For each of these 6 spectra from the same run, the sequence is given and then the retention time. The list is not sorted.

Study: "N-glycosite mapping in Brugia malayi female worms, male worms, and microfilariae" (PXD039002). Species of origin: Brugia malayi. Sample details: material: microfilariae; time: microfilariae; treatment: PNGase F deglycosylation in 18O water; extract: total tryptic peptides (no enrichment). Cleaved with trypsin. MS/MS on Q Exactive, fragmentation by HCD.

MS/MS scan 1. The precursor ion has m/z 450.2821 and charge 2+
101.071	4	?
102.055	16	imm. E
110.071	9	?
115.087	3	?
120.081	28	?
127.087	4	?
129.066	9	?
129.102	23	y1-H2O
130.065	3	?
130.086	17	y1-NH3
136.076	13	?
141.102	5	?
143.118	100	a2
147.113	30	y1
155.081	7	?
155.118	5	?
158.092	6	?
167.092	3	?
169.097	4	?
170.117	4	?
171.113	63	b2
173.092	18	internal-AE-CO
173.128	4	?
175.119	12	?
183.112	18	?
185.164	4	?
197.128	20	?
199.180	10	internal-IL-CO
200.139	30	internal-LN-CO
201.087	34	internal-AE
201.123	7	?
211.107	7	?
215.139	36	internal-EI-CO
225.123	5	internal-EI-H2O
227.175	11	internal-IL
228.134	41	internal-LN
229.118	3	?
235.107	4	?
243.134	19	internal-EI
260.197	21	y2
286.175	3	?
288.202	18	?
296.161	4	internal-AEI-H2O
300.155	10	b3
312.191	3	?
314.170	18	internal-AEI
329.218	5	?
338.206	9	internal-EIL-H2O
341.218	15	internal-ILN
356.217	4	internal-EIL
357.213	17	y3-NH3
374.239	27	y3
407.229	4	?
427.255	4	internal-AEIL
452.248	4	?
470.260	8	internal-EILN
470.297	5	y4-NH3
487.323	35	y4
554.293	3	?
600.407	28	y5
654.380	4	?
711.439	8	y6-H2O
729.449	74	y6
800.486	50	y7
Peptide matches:
1) VAEILNIK	confident, 99%
Recorded at 56.2 min

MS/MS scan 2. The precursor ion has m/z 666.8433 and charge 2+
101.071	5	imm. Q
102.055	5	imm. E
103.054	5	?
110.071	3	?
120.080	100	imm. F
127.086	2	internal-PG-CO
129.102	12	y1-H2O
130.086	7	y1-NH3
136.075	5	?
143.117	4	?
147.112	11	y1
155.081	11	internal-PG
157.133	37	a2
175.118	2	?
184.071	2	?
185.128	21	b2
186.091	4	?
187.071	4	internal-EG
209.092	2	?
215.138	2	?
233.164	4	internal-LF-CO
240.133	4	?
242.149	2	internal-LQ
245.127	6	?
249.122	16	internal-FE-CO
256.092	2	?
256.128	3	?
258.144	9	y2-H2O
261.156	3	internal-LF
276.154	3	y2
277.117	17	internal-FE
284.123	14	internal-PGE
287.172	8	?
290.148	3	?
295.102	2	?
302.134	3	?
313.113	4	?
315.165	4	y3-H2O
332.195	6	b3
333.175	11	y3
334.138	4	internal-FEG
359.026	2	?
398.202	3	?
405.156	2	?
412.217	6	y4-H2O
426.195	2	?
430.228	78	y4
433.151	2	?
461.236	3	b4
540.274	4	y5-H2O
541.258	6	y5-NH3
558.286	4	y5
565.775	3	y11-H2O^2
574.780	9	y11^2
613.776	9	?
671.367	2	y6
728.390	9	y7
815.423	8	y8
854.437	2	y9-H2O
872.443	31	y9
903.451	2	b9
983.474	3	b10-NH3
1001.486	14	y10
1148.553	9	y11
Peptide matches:
1) ALFEGSGLQPGEK	confident, 99%
Recorded at 56.8 min

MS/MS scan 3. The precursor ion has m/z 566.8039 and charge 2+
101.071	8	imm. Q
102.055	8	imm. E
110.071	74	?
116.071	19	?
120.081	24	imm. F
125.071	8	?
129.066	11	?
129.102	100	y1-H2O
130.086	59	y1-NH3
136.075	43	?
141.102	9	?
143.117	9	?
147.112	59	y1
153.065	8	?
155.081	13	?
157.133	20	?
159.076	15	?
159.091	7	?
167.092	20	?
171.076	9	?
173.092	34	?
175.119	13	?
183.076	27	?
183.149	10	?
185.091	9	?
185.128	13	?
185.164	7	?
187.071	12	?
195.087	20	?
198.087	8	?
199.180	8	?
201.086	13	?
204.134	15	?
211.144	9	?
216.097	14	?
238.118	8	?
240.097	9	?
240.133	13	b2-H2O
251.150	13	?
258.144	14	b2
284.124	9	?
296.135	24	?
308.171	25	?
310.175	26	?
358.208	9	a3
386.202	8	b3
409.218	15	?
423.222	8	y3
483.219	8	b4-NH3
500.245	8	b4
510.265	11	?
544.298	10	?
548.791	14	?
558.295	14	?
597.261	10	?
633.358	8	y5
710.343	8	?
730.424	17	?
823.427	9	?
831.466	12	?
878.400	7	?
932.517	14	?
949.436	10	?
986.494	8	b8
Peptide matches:
1) KEQNPLFEK	confident, 98%
Recorded at 35.5 min

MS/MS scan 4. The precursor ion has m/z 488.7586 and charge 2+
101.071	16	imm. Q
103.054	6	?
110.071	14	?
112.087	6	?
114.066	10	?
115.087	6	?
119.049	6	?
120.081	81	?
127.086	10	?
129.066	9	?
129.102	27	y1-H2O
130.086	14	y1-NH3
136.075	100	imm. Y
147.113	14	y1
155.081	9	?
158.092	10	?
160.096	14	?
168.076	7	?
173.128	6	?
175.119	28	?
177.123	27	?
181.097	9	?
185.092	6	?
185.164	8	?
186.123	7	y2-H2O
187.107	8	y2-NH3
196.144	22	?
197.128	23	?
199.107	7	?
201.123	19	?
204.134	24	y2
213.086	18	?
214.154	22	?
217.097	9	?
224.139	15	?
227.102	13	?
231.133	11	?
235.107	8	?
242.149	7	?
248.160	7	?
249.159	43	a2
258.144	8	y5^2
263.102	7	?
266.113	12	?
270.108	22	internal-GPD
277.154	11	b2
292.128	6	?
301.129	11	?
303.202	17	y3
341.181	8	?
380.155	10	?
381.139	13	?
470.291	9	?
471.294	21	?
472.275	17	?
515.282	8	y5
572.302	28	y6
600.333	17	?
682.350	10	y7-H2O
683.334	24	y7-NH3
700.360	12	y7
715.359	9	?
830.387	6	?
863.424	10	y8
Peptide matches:
1) IYQGPDVGK	confident, 99%
Recorded at 36.0 min

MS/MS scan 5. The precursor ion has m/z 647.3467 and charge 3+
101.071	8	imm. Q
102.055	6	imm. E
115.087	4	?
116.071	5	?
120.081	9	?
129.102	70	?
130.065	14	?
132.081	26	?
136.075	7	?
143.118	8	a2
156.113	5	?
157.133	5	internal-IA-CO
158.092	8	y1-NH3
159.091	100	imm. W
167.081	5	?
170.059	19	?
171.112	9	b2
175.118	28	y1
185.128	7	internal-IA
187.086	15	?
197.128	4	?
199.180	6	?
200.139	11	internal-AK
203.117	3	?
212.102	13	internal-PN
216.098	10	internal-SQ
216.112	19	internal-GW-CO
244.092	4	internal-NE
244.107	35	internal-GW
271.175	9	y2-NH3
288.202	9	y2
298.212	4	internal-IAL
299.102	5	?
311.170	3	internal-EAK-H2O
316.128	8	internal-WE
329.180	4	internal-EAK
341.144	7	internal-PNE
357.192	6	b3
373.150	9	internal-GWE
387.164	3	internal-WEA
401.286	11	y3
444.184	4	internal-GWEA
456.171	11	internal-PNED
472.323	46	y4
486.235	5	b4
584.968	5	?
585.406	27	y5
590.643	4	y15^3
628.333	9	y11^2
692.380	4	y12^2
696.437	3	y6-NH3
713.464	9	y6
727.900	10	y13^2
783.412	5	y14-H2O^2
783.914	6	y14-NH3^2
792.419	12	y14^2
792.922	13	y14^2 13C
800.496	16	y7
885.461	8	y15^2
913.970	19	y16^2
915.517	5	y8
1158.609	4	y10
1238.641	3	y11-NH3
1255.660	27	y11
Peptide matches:
1) LGWEAKPNEDSQIALLR	confident, 99%
Recorded at 76.0 min

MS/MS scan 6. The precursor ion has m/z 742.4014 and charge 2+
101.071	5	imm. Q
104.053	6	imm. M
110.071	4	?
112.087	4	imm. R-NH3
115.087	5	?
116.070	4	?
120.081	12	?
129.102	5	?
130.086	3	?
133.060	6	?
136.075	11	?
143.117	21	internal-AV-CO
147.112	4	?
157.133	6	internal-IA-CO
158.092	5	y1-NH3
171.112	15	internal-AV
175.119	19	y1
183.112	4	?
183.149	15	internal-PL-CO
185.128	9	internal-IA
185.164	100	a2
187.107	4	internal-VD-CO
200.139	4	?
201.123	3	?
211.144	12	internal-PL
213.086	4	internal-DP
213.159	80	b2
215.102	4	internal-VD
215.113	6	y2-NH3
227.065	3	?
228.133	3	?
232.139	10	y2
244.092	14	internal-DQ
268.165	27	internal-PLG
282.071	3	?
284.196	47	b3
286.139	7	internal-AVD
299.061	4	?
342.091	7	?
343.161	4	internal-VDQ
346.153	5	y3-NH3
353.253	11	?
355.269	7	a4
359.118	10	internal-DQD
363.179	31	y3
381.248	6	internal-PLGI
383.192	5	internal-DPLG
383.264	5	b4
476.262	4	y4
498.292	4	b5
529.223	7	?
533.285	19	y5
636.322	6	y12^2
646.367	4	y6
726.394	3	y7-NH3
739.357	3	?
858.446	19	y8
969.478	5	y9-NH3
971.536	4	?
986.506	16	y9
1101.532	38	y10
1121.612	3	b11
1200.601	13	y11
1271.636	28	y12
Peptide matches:
1) VIAVDQDPLGIMGR	confident, 99%
Recorded at 89.3 min